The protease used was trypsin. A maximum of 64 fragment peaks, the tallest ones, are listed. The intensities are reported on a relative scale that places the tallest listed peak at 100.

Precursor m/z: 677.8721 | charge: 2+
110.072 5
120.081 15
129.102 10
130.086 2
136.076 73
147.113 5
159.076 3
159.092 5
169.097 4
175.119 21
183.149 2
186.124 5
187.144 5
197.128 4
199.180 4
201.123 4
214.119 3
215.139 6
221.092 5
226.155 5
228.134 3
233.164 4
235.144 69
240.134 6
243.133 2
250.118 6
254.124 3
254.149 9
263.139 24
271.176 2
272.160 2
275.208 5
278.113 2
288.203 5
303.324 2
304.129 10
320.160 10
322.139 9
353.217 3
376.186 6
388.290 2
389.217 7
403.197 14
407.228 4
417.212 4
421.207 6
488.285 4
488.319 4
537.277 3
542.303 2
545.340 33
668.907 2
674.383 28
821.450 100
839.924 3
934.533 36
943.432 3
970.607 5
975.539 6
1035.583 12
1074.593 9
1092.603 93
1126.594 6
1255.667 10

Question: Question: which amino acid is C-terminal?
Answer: Residue: arginine (R).

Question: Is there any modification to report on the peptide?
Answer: None to report.

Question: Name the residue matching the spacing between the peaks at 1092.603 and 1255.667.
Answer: The gap amounts to 163.064; the matching residue is tyrosine (Y) at residue mass 163.063.

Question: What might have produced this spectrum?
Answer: VYASIFEGSIIR
Confidence: 99%

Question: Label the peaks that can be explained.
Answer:
120.081 → imm F
136.076 → imm Y
159.076 → int AS
175.119 → y1+
201.123 → int SI
235.144 → a2+
254.149 → int ASI-H2O
263.139 → b2+
271.176 → y2-NH3+
272.160 → int ASI
288.203 → y2+
304.129 → int YAS-H2O
322.139 → int YAS
403.197 → b4-H2O+
421.207 → b4+
488.319 → y4+
545.340 → y5+
674.383 → y6+
821.450 → y7+
934.533 → y8+
1074.593 → y10-H2O+
1092.603 → y10+
1255.667 → y11+

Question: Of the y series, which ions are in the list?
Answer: y1, y2, y4, y5, y6, y7, y8, y10 and y11.

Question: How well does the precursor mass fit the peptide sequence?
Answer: That is an error of +0.3 ppm, since the calculated m/z is 677.8719.